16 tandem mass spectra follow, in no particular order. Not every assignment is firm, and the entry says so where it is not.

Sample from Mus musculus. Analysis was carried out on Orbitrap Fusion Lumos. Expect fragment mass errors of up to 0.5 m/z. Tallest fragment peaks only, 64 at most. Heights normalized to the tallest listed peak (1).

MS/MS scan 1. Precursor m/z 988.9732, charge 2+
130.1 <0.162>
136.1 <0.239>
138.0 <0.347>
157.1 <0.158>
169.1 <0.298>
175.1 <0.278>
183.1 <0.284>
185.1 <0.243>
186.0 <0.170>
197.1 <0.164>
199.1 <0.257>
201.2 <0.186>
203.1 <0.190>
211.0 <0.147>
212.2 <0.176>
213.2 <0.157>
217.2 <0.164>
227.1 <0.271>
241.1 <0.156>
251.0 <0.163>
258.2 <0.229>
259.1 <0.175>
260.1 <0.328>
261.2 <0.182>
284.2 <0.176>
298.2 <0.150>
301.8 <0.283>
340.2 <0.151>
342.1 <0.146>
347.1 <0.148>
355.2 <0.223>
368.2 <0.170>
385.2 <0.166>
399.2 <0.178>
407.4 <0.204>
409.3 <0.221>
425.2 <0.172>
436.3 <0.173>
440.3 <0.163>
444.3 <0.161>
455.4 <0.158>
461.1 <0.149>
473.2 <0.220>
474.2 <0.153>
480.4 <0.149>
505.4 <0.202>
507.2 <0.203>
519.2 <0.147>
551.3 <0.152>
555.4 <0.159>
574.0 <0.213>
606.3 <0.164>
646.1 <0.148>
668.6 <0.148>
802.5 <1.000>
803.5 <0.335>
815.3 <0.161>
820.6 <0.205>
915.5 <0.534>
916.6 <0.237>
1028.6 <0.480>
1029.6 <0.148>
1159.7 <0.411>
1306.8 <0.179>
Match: LAMQEFMILPVGAS(ph)SFR - 0.85 or LAMQEFMILPVGASS(ph)FR - 0.10
Labelled peaks for the leading candidate: 157.1 = a2+ or y1-H2O+, 175.1 = y1+, 185.1 = b2+, 298.2 = b3-H2O+, 409.3 = y3+, 444.3 = b4+, 606.3 = y6-H3PO4+, 802.5 = y8-H3PO4+, 915.5 = y9-H3PO4+, 916.6 = y9-H3PO4+ M+1, 1028.6 = y10-H3PO4+, 1029.6 = y10-H3PO4+ M+1, 1159.7 = y11-H3PO4+, 1306.8 = y12-H3PO4+

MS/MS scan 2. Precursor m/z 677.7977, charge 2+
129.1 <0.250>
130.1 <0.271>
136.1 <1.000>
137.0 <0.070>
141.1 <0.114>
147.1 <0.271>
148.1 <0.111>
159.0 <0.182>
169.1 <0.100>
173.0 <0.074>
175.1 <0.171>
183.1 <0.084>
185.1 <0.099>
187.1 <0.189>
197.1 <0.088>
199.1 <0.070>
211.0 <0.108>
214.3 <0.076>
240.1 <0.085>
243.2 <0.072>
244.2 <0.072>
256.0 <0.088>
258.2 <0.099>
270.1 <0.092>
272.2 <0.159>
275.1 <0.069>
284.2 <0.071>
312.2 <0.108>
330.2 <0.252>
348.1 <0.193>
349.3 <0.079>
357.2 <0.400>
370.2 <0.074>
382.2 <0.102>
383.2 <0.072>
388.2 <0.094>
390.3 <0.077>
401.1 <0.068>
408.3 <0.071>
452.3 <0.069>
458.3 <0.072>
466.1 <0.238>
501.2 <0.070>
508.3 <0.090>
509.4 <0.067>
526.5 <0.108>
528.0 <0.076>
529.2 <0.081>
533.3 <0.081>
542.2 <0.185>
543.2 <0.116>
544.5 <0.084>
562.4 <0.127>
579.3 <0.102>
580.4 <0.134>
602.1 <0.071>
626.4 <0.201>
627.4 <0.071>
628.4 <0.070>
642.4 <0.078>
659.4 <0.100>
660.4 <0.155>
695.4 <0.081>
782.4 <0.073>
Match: GESNSSS(ph)PATPIK - 0.90
Labelled peaks: 129.1 = y1-H2O+, 130.1 = y1-NH3+, 147.1 = y1+, 159.0 = a2+, 169.1 = b2-H2O+, 187.1 = b2+, 243.2 = y2-NH3+, 256.0 = b3-H2O+, 357.2 = y3+, 370.2 = b4-H2O+, 388.2 = b4+, 458.3 = y4+, 626.4 = y6+, 627.4 = y6+ M+1, 695.4 = y7-H3PO4+, 782.4 = y8-H3PO4+

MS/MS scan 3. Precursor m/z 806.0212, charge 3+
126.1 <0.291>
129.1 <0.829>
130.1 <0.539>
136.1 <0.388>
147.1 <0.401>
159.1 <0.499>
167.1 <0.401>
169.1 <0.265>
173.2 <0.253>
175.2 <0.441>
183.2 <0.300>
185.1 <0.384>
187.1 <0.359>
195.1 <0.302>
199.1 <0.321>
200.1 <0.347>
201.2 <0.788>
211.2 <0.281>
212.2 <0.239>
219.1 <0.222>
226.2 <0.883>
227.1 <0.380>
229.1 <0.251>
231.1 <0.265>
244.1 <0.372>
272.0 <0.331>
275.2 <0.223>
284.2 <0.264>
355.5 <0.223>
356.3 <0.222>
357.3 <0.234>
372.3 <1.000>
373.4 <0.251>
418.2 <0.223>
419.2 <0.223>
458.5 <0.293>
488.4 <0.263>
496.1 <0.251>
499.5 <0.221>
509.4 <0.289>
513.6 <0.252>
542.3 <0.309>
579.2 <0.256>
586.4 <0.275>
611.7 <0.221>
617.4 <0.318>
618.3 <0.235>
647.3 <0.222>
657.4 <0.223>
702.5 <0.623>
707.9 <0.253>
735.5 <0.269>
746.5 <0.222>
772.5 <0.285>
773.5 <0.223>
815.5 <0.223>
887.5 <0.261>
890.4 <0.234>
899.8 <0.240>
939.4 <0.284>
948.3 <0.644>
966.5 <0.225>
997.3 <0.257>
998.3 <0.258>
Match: EVPPPPVEES(ph)EEEDDDGLPKK isolated at M+1 - 0.99
Labelled peaks: 129.1 = y1-H2O+, 147.1 = y1+, 201.2 = a2+, 211.2 = b2-H2O+, 229.1 = b2+, 272.0 = y5++, 275.2 = y2+, 372.3 = y3+, 373.4 = y3+ M+1, 542.3 = y5+, 617.4 = b6+, 657.4 = y6+, 772.5 = y7+, 887.5 = y8+, 899.8 = y15++ or y16-H3PO4++, 948.3 = y16++, 997.3 = y17++

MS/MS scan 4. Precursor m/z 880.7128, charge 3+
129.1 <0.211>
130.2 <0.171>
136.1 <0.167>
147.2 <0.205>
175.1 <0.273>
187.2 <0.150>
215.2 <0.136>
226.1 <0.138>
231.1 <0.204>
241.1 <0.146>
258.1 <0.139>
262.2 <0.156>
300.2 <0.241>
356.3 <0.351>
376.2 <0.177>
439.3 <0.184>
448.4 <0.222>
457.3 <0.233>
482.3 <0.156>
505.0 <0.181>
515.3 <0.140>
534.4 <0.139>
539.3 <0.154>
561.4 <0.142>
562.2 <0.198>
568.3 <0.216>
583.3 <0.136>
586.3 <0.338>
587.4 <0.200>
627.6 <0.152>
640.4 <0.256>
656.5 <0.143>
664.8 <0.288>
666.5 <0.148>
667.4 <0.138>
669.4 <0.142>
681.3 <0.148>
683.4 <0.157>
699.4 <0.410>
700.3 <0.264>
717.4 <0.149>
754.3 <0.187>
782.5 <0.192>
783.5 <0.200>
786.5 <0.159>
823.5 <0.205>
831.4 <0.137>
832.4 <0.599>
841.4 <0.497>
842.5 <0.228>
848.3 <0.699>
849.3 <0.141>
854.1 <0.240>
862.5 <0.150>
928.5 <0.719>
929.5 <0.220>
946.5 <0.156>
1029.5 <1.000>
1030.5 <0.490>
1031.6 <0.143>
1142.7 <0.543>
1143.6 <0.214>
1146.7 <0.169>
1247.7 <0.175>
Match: AFHTEISS(ph)SENNTLTSSNTYNSR - 0.40 or AFHTEISSS(ph)ENNTLTSSNTYNSR - 0.35 or AFHTEIS(ph)SSENNTLTSSNTYNSR - 0.15 or AFHTEISSSENNT(ph)LTSSNTYNSR - 0.05
Labelled peaks for the leading candidate: 136.1 = imm(Y), 175.1 = y1+, 262.2 = y2+, 356.3 = b3+, 376.2 = y3+, 439.3 = b4-H2O+, 457.3 = b4+, 515.3 = y9++, 539.3 = y4+, 568.3 = b5-H2O+, 586.3 = b5+, 640.4 = y5+, 699.4 = b6+ or b12++, 754.3 = y6+, 786.5 = b7+, 841.4 = y7+, 842.5 = y7+ M+1, 848.3 = parent-H3PO4+++, 928.5 = y8+, 929.5 = y8+ M+1, 1029.5 = y9+, 1030.5 = y9+ M+1, 1142.7 = y10+, 1143.6 = y10+ M+1

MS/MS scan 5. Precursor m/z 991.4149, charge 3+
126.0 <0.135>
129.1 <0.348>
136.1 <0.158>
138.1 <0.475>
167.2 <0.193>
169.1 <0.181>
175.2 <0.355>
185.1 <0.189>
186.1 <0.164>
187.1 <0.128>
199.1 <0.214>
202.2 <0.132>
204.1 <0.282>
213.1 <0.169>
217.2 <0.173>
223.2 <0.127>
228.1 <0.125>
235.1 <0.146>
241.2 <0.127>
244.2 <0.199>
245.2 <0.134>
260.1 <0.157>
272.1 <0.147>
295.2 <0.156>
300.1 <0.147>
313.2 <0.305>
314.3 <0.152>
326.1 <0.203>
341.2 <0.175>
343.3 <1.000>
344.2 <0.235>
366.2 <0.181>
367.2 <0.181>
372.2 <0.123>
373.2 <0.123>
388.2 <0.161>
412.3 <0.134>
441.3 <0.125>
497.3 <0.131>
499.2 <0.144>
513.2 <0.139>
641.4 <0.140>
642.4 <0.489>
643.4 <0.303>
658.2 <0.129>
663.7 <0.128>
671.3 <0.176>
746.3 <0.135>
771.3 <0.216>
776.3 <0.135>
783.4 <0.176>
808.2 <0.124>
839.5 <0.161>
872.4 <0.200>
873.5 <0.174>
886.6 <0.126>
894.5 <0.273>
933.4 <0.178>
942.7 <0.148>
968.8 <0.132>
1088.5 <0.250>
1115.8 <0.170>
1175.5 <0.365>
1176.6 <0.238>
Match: no reliable match

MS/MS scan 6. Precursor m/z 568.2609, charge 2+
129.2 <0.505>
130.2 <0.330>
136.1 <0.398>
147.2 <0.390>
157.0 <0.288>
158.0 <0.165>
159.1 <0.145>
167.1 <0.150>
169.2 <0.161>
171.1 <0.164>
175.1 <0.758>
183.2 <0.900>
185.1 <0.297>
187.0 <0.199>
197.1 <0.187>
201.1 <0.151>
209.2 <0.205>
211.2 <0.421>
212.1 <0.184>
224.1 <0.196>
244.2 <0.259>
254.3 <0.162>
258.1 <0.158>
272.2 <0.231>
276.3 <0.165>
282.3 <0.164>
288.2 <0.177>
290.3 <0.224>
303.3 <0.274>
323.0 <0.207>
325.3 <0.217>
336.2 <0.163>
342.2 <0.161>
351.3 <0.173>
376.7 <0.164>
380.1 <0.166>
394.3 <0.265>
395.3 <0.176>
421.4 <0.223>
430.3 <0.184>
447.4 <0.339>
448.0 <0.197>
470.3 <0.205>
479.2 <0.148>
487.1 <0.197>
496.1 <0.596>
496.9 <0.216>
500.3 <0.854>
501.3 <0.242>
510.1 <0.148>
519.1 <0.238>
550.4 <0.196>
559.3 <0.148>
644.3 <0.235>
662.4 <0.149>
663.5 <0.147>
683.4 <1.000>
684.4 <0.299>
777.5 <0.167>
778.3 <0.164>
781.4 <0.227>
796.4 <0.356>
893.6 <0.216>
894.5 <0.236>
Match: GSPLNS(ph)PLDR - 0.99
Labelled peaks: 175.1 = y1+, 224.1 = b3-H2O+, 272.2 = y2-H2O+, 290.3 = y2+, 447.4 = y8-H3PO4++, 496.1 = y8++, 500.3 = y4+, 501.3 = y4+ M+1, 559.3 = parent-H2O++, 683.4 = y6-H3PO4+, 684.4 = y6-H3PO4+ M+1, 781.4 = y6+, 796.4 = y7-H3PO4+, 893.6 = y8-H3PO4+, 894.5 = y7+

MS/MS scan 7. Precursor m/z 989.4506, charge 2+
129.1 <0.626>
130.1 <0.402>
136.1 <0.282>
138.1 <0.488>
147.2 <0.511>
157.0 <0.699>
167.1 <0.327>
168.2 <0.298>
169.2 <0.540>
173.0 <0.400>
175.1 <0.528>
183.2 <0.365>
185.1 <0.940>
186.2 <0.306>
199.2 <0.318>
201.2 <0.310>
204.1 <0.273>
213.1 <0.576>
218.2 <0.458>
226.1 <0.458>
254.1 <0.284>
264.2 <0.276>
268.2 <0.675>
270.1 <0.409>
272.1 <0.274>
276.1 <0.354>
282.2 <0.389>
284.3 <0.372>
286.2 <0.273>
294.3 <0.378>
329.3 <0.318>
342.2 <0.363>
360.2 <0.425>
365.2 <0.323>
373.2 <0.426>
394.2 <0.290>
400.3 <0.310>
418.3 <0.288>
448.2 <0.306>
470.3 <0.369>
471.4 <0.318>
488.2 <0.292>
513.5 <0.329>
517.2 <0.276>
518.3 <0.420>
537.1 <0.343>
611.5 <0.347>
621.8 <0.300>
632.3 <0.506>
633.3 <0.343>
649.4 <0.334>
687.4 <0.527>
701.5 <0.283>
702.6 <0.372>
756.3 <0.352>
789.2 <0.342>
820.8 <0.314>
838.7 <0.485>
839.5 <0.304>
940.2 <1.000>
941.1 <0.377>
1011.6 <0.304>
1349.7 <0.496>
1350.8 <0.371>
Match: DPFQESGLHLS(ph)PTAAEAK - 0.95
Labelled peaks: 129.1 = y1-H2O+, 147.2 = y1+, 185.1 = a2+, 213.1 = b2+, 218.2 = y2+, 342.2 = b3-H2O+, 360.2 = b3+, 418.3 = y4+, 470.3 = b4-H2O+, 488.2 = b4+, 687.4 = y7+, 940.2 = parent-H3PO4++, 1011.6 = b9+

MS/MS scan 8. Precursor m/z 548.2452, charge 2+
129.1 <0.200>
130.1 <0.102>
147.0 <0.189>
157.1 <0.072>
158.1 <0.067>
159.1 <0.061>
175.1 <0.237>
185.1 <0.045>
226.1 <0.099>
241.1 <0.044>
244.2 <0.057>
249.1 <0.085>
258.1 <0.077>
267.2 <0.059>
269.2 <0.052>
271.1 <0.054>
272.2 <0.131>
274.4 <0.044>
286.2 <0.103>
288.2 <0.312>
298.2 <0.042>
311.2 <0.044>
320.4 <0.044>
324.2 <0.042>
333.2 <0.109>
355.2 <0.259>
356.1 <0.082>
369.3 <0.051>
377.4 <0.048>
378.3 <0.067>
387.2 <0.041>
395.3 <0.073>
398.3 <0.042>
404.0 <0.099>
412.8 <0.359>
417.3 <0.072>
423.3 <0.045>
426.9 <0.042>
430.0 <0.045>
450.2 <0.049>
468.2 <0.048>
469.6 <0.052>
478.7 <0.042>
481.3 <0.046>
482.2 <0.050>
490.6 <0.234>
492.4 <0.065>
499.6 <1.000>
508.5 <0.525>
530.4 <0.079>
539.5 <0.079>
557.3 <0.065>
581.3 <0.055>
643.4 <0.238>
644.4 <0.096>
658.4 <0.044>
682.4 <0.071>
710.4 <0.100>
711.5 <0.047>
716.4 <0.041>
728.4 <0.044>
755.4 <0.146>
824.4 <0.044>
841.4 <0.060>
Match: RES(ph)PEELR - 0.99
Labelled peaks: 129.1 = a1+, 157.1 = y1-H2O+, 175.1 = y1+, 258.1 = a2+, 269.2 = b2-NH3+, 271.1 = y2-NH3+, 286.2 = b2+, 288.2 = y2+, 355.2 = b3-H3PO4+, 356.1 = b3-H3PO4+ M+1, 417.3 = y3+, 499.6 = parent-H3PO4++, 581.3 = b5-H3PO4+, 643.4 = y5+, 644.4 = y5+ M+1, 710.4 = b6-H3PO4+, 711.5 = b6-H3PO4+ M+1, 841.4 = y7-H3PO4+

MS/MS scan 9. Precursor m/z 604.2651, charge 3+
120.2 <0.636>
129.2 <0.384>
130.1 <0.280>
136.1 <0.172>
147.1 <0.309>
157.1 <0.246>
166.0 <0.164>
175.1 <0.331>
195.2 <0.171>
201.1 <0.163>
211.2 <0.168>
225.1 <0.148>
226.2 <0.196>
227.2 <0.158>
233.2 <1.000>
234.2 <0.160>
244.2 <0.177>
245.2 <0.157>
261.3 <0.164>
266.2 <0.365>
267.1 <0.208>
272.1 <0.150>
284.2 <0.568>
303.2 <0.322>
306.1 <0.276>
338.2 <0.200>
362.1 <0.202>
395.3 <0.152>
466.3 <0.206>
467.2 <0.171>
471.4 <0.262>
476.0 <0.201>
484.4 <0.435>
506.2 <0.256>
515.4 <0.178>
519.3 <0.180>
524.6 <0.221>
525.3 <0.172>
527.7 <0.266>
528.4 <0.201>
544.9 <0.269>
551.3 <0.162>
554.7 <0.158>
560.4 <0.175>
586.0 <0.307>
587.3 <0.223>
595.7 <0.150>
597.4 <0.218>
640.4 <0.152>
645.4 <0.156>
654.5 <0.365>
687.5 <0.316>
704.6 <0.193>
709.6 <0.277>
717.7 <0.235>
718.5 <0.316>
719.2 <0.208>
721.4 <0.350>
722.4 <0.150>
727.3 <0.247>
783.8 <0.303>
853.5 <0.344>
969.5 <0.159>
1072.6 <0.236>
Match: FLQDHGSDS(ph)FLAEHK - 0.70 or FLQDHGS(ph)DSFLAEHK - 0.30
Labelled peaks for the leading candidate: 120.2 = imm(F), 129.2 = y1-H2O+, 147.1 = y1+, 233.2 = a2+, 261.3 = b2+, 266.2 = y2-H2O+, 284.2 = y2+, 395.3 = y3-H2O+, 466.3 = y4-H2O+, 484.4 = y4+, 525.3 = b9-H2O++, 586.0 = y10++, 597.4 = y5+, 654.5 = y11++, 727.3 = y6-NH3+ or y13-H3PO4++, 783.8 = b14-H3PO4++ or y14-H3PO4++, 1072.6 = y10-H3PO4+

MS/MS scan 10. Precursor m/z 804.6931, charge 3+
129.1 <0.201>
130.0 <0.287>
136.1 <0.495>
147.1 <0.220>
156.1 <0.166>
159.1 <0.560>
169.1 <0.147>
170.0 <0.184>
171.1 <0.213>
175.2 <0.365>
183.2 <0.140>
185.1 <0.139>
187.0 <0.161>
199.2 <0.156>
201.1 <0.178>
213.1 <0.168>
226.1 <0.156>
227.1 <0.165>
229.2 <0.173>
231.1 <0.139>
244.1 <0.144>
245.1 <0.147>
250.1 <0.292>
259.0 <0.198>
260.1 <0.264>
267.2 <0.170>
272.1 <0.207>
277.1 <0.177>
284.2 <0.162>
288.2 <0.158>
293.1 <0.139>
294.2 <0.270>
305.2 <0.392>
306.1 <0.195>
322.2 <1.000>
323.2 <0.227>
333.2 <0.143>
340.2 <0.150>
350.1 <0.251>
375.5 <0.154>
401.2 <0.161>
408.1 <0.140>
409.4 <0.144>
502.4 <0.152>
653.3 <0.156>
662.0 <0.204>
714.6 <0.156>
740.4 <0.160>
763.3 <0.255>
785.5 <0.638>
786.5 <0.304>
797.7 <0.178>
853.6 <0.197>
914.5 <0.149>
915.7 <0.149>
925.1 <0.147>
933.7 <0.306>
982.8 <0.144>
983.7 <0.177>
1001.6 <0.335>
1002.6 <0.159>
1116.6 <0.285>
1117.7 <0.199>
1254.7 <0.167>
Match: WYVGSQS(ph)PSSHDSEPWTILR - 0.70 or WYVGSQSPSS(ph)HDSEPWTILR - 0.15 or WYVGS(ph)QSPSSHDSEPWTILR - 0.10 or WYVGSQSPS(ph)SHDSEPWTILR - 0.05
Labelled peaks for the leading candidate: 136.1 = imm(Y), 159.1 = imm(W), 175.2 = y1+, 201.1 = y3++, 288.2 = y2+, 322.2 = a2+, 350.1 = b2+, 401.2 = y3+, 502.4 = y4+, 714.6 = y12++, 785.5 = y6+, 786.5 = y6+ M+1, 797.7 = y14-H3PO4++, 914.5 = y7+, 933.7 = y17-H3PO4++, 982.8 = y17++, 1001.6 = y8+, 1002.6 = y8+ M+1, 1116.6 = y9+, 1117.7 = y9+ M+1

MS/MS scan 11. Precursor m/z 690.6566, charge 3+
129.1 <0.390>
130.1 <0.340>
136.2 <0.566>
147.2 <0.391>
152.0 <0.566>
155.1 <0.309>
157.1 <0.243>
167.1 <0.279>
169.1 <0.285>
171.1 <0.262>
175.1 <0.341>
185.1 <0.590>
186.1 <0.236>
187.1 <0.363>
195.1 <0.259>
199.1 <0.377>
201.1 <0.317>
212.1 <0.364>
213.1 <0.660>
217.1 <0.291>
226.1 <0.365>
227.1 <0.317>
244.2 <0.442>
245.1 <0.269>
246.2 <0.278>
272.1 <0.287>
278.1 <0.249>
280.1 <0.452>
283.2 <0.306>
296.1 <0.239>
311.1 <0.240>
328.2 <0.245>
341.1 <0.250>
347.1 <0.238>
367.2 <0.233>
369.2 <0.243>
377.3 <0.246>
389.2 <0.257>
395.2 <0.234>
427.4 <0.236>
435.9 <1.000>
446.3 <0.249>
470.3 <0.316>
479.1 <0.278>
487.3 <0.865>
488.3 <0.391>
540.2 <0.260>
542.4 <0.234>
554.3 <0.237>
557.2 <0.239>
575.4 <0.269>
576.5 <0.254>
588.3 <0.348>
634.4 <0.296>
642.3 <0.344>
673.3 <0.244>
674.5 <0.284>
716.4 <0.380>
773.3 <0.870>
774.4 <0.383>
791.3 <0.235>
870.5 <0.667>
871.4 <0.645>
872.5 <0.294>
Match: ESPLS(ph)PPTVPDPGGATPGSAR - 0.65 or ESPLSPPT(ph)VPDPGGATPGSAR - 0.20 or ES(ph)PLSPPTVPDPGGATPGSAR - 0.15
Labelled peaks for the leading candidate: 157.1 = y1-H2O+, 167.1 = y3++, 175.1 = y1+, 217.1 = b2+, 244.2 = y5++, 246.2 = y2+, 296.1 = b3-H2O+, 435.9 = y10++, 487.3 = y5+, 588.3 = y6+, 642.3 = y14++ or y7-NH3+, 673.3 = b6-H2O+, 716.4 = y8+, 773.3 = y9+, 774.4 = y9+ M+1, 791.3 = b8-H3PO4+, 870.5 = y10+

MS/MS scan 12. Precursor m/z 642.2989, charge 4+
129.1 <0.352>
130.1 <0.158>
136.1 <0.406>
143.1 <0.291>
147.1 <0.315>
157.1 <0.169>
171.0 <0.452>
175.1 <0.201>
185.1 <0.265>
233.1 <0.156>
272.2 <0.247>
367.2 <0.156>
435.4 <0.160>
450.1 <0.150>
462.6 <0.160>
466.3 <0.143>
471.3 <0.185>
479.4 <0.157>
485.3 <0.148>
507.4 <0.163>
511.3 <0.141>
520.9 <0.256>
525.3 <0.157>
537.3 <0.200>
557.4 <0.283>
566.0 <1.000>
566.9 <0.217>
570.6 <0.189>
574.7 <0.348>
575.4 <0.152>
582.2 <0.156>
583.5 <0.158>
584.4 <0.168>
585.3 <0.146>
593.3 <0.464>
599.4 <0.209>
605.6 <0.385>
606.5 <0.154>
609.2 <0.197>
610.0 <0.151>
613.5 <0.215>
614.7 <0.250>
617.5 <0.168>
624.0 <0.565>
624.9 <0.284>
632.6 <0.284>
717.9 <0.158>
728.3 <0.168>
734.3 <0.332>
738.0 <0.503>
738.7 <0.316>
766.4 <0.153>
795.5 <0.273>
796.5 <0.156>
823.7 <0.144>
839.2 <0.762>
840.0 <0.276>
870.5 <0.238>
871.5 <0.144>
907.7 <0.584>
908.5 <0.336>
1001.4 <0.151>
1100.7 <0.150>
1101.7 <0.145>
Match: no confident match

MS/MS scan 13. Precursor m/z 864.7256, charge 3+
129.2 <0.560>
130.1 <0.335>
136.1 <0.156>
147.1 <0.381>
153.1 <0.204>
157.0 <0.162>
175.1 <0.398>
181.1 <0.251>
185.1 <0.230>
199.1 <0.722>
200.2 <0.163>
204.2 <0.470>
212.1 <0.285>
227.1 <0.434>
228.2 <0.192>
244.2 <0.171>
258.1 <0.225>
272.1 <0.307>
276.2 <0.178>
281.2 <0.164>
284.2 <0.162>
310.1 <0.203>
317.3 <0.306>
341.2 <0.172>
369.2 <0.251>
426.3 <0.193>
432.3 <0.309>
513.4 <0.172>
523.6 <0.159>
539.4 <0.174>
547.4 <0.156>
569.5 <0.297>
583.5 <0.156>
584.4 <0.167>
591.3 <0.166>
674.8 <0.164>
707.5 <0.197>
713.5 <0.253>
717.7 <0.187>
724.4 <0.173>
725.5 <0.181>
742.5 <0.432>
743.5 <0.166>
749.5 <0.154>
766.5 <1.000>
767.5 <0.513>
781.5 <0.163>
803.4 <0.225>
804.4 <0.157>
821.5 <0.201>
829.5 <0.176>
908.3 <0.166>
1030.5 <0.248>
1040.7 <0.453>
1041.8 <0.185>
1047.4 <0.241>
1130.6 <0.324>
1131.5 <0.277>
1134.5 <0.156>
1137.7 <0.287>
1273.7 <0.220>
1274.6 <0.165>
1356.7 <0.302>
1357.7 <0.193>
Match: LLNS(ph)TNRDDEDTPPNSPNVDLGK isolated at M+1 - 0.50 or LLNST(ph)NRDDEDTPPNSPNVDLGK isolated at M+1 - 0.25 or LLNSTNRDDEDT(ph)PPNSPNVDLGK isolated at M+1 - 0.20
Labelled peaks for the leading candidate: 129.2 = y1-H2O+, 147.1 = y1+, 199.1 = a2+, 204.2 = y2+, 227.1 = b2+, 317.3 = y3+, 341.2 = b3+, 432.3 = y4+, 513.4 = y5-H2O+, 569.5 = y11++, 591.3 = b5-H2O+, 724.4 = y7-H2O+, 725.5 = y7-NH3+, 742.5 = y7+, 743.5 = y7+ M+1, 781.5 = b7-H3PO4+, 829.5 = y8+, 1040.7 = y10+, 1041.8 = y10+ M+1, 1137.7 = y11+, 1356.7 = b12-H3PO4+, 1357.7 = b12-H3PO4+ M+1

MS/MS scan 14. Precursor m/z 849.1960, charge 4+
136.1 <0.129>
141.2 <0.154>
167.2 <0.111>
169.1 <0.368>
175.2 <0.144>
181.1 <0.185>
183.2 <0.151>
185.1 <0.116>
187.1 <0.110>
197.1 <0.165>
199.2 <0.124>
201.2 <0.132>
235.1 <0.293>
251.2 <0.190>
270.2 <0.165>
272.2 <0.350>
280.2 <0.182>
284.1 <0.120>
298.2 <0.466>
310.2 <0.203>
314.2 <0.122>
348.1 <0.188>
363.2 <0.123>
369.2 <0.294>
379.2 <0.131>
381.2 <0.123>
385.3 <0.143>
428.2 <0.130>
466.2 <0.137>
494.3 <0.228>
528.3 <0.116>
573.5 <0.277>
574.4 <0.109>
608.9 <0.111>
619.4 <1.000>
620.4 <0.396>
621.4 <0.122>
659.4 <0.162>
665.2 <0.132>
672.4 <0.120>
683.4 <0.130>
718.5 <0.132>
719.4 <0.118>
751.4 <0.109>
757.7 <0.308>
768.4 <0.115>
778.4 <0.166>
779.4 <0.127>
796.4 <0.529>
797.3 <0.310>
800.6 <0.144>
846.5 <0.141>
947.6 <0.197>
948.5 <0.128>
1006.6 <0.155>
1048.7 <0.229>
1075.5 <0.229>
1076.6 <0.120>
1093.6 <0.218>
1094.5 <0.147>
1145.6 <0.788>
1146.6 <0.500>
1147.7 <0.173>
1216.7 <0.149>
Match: HPPSYTLPLSPVLS(ph)PTLPAEAPTTQVPHLPR - 0.75 or HPPSYTLPLSPVLSPT(ph)LPAEAPTTQVPHLPR - 0.15 or HPPSYTLPLS(ph)PVLSPTLPAEAPTTQVPHLPR - 0.10
Labelled peaks for the leading candidate: 136.1 = imm(Y), 175.2 = y1+, 235.1 = b2+, 272.2 = y2+, 310.2 = y5++, 314.2 = b3-H2O+, 385.3 = y3+, 573.5 = y10++, 608.9 = y11++, 619.4 = y5+, 620.4 = y5+ M+1, 683.4 = b6+, 718.5 = y6+, 757.7 = y14++, 778.4 = b7-H2O+, 796.4 = b7+, 797.3 = b7+ M+1, 846.5 = y7+, 947.6 = y8+, 948.5 = y8+ M+1, 1006.6 = b9+, 1048.7 = y9+, 1093.6 = b10+, 1094.5 = b10+ M+1, 1145.6 = y10+, 1146.6 = y10+ M+1, 1216.7 = y11+

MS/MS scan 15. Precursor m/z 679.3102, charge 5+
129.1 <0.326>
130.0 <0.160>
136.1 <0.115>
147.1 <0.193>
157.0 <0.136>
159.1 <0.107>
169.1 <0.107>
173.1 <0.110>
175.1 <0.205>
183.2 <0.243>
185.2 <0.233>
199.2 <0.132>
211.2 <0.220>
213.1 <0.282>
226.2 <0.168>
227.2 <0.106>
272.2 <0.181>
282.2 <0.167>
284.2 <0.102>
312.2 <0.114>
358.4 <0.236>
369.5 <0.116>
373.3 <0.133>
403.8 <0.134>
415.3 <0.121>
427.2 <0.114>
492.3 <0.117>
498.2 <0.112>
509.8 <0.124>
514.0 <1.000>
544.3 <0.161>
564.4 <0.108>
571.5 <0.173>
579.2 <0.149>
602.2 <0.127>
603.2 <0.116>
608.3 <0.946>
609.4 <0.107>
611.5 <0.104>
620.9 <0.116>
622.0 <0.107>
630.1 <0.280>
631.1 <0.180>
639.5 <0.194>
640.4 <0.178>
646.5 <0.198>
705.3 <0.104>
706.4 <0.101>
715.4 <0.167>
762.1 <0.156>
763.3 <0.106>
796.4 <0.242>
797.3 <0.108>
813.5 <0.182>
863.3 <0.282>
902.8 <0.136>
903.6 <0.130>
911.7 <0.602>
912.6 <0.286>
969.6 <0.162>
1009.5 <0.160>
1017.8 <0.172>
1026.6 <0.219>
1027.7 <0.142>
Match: unidentified

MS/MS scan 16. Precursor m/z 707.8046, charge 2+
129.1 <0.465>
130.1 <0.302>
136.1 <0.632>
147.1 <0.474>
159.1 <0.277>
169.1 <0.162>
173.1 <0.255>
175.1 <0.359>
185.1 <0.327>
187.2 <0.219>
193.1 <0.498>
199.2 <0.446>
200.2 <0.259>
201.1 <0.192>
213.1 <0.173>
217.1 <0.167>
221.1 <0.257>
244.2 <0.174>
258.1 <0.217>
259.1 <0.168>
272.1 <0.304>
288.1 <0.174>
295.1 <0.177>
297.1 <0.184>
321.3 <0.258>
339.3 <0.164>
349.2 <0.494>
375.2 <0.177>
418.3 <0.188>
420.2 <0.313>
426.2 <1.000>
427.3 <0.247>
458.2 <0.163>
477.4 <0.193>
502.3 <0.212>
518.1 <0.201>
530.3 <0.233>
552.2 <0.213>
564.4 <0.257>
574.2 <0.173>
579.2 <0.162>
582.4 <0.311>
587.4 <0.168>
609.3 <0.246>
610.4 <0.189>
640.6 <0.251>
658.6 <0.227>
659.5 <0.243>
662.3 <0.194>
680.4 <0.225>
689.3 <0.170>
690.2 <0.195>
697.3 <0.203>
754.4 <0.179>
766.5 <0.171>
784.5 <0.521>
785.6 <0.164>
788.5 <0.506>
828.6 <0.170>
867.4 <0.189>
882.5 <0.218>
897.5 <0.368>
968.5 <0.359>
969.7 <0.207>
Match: GYQALSDSS(ph)PGPR - 0.80 or GYQALSDS(ph)SPGPR - 0.15
Labelled peaks for the leading candidate: 136.1 = imm(Y), 175.1 = y1+, 193.1 = a2+, 221.1 = b2+, 272.1 = y2+, 349.2 = b3+, 420.2 = b4+, 426.2 = y4+, 427.3 = y4+ M+1, 582.4 = y6-H3PO4+, 680.4 = y6+, 697.3 = y7-H3PO4+, 784.5 = y8-H3PO4+, 785.6 = y8-H3PO4+ M+1, 882.5 = y8+, 897.5 = y9-H3PO4+, 968.5 = y10-H3PO4+, 969.7 = y10-H3PO4+ M+1